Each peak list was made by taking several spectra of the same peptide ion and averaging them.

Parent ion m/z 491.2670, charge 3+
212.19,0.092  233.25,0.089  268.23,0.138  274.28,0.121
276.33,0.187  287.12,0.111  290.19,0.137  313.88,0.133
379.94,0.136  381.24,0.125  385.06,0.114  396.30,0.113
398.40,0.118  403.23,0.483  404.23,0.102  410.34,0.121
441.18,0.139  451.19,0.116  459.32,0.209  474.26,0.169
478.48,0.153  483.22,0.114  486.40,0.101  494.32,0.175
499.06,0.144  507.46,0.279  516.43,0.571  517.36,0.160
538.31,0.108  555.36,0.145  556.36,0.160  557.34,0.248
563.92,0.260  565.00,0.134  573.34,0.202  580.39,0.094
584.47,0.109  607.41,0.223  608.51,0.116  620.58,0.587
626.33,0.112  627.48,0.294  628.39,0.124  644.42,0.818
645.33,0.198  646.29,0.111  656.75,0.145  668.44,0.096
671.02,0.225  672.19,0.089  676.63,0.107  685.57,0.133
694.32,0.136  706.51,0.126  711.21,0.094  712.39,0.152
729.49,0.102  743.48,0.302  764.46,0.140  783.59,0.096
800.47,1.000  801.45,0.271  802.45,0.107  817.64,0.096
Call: AAGSATNVGVQILDR [very high, 99%]
Molecular formula: C61H106N20O22
Share of listed intensity explained: 41%
Bonds covered: 8 of 14
From protein: Type-1 fimbrial protein, A chain (fimA, P04128)
Residues: 115-129
Species: Escherichia coli
Residues whose order the peaks leave open: A1-T6, D14-R15
Ions assigned: y2 +DR at 290.19 | y3 +L at 403.23 | y4 +I at 516.43 | y5 +Q at 644.42 | y6 +V at 743.48 | y7 +G at 800.47 | y9^2+ +NV at 507.46 | b6 at 459.32 | b7 +N at 573.34 | b9 +VG at 729.49 | b4 or b7^2+ at 287.12 | y3 iso1 at 404.23 | y4 iso1 at 517.36 | y5 iso1 at 645.33 | y7 iso1 at 801.45

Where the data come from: Sample organism: Escherichia coli. Peptide fragmentation: HCD. Fragment m/z values are accurate only to about 0.5.